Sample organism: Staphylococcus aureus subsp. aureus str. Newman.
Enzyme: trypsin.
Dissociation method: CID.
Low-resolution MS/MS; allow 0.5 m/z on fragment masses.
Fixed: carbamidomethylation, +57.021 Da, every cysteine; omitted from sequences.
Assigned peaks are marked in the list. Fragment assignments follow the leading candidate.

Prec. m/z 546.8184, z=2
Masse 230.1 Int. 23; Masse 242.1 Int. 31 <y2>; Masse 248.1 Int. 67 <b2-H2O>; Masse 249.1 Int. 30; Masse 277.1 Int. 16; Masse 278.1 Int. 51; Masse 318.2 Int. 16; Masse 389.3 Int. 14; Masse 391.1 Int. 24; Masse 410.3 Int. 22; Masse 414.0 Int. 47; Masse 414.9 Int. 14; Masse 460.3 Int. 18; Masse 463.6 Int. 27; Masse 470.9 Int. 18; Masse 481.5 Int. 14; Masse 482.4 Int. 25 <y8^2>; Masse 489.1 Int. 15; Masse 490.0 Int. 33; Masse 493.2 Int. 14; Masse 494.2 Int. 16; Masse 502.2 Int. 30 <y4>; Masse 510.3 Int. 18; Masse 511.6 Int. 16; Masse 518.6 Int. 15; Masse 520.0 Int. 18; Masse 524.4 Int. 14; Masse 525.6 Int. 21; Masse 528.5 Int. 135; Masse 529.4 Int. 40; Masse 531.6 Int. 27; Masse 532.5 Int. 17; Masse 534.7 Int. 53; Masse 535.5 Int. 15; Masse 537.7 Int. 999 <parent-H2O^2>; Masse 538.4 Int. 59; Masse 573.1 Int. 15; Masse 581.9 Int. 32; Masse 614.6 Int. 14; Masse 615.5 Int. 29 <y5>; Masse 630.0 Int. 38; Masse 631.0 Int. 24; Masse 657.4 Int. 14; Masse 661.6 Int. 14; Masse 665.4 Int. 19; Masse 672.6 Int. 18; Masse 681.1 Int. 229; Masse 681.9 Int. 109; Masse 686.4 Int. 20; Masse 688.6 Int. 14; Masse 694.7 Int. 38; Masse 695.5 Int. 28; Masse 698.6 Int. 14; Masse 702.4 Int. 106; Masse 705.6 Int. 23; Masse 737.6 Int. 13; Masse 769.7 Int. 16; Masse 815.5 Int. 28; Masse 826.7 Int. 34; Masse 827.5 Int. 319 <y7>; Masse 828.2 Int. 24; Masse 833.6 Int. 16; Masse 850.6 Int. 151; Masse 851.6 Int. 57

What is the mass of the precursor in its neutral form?
Using (m/z − 1.00728) × 2, the mass is 1091.622 Da.

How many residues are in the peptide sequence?
The peptide has 9 residues.

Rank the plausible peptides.
EK[Label:13C(6)15N(2)]PDLLFSK[Label:13C(6)15N(2)] (99%)

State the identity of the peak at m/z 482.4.
What appears at m/z 482.4 is y8^2, namely the last 8 residues (KPDLLFSK), charge 2+.

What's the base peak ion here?
m/z 537.7 is labelled parent-H2O^2, which refers to the whole peptide after loss of water.

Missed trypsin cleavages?
None were missed.

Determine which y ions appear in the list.
y2, y4, y5, y7 and y8.